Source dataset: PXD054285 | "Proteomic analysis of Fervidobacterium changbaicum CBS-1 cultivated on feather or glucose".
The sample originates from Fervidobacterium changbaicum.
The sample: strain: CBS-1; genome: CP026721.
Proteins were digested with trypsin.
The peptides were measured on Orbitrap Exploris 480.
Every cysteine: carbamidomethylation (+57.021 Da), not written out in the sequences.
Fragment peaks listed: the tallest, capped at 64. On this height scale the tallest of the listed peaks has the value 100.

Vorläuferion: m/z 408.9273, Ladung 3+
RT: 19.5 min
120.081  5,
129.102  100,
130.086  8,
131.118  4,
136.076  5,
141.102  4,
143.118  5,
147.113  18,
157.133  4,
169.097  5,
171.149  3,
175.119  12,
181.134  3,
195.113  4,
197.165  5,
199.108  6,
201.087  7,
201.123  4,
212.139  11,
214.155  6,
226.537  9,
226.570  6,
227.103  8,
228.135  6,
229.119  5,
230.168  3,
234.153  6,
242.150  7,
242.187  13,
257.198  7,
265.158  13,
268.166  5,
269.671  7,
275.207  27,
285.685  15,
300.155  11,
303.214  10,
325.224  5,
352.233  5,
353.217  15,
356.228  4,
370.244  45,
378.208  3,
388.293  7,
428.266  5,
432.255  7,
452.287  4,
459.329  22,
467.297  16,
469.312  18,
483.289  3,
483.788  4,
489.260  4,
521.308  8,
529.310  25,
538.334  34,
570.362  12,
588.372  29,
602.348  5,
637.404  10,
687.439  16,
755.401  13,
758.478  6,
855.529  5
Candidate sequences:
1. KLQPAVEAIKK, almost certain
Modifications: none
Elemental formula: C56H101N15O15
Monoisotopic mass: 1223.7602 Da
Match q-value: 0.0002
Neutral mass: 1223.760 Da
Peaks accounted for: 129.102 = y1-H2O+; 130.086 = y1-NH3+; 141.102 = int(PA-CO); 147.113 = y1+; 169.097 = int(PA); 201.087 = int(EA); 201.123 = int(VE-CO); 214.155 = int(LQ-CO); 229.119 = int(VE); 230.168 = y4++; 234.153 = b4++; 242.150 = int(LQ); 242.187 = b2+; 257.198 = y2-H2O+; 268.166 = int(PAV); 269.671 = b5++; 275.207 = y2+; 285.685 = y5-H2O++; 300.155 = int(AVE); 352.233 = b3-H2O+; 353.217 = b3-NH3+; 370.244 = b3+; 388.293 = y3+; 428.266 = y8++; 459.329 = y4+; 467.297 = b4+; 483.289 = y9-H2O++; 483.788 = y9-NH3++; 521.308 = b5-NH3+; 538.334 = b5+; 570.362 = y5-H2O+; 588.372 = y5+; 637.404 = b6+; 687.439 = y6+; 758.478 = y7+; 855.529 = y8+
Apparently also in the isolation window: KVQIPEPEKR, charge 3, m/z 408.57; its peaks: 175.119 = y1+; 303.214 = y2+; 356.228 = b3+; 432.255 = y3+; 469.312 = b4+; 529.310 = y4+; 755.401 = y6+